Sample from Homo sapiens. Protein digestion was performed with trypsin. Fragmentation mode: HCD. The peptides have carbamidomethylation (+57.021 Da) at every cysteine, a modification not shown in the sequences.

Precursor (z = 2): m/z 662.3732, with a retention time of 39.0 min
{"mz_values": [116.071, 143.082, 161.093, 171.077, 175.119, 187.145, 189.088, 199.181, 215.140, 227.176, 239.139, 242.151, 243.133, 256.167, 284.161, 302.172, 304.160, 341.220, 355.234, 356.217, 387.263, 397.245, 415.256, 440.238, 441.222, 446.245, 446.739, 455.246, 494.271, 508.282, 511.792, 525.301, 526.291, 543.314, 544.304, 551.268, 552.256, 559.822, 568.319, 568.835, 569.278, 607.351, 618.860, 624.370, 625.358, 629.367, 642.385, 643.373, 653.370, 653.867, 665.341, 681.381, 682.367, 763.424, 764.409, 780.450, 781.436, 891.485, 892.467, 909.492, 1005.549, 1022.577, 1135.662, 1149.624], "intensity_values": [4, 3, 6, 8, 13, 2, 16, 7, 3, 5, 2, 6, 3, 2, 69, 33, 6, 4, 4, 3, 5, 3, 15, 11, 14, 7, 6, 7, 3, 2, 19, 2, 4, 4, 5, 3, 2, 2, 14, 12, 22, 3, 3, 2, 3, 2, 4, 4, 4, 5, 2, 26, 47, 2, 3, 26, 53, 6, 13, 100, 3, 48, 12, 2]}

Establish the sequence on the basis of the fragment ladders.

The precursor at m/z 662.3732, charge 2+, has a neutral mass of 1322.732 Da.

y ions: C-terminus first, starting mass water plus a proton (19.018):
y1 175.119: +156.101 = R
y2 304.160: +129.041 = tentatively E
y3 441.222: +137.062 = H
y4 569.278: +128.056 = Q
y5 682.367: +113.089 = L/I
y6 781.436: +99.069 = V
y7 909.492: +128.056 = Q
y8 1022.577: +113.085 = L/I
y9 1135.662: +113.085 = L/I
Going from the last y ion to the whole peptide (MH+): 188.08 = tentatively G + M, or S + T, order unknown

The b-ion series, read from the N-terminus, with a start of 1.007 (one proton):
b2 189.088: +188.081 = tentatively G + M, or S + T, order unknown
b3 302.172: +113.084 = L/I
b4 415.256: +113.084 = L/I
b5 543.314: +128.058 = Q
b6 642.385: +99.071 = V
b? 1149.624: +507.239 = an open gap
End of the b ladder to MH+ - H2O: 156.10 = R

Sequence with mass gaps: <gap 188.081>LLQVLQH<gap 129.041>R. L is written for L/I.

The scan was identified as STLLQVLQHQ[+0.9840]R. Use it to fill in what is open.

188.081 Da is ST, whose residues add up to 188.080.
129.041 Da is Q[+0.9840], whose residues add up to 129.043.
The peptide's calculated mass is 1322.731 Da.

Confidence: 98%
What each peak is: 909.492 y7; 284.161 b3-H2O; 781.436 y6; 1022.577 y8; 682.367 y5; 302.172 b3; 569.278 y4; 511.792 y8^2+; 189.088 b2; 415.256 b4; 441.222 y3; 892.467 y7-NH3; 175.119 y1; 1135.662 y9; 171.077 b2-H2O; 455.246 y7^2+; 199.181 int(LL-CO); 446.739 y7-NH3^2+; 161.093 a2; 242.151 int(LQ); 304.160 y2; 227.176 int(LL); 653.867 parent-NH3^2+; 387.263 a4; 653.370 parent-H2O^2+; 355.234 int(LLQ); 642.385 b6; 526.291 b5-NH3; 543.314 b5; 341.220 int(LQV); 618.860 y10^2+; 215.140 int(TL); 1005.549 y8-NH3; 764.409 y6-NH3; 397.245 b4-H2O; 625.358 b6-NH3; 551.268 y4-H2O; 552.256 y4-NH3; 624.370 b6-H2O; 559.822 y9-NH3^2+; 525.301 b5-H2O; 665.341 y5-NH3; 187.145 int(TL-CO); 1149.624 b10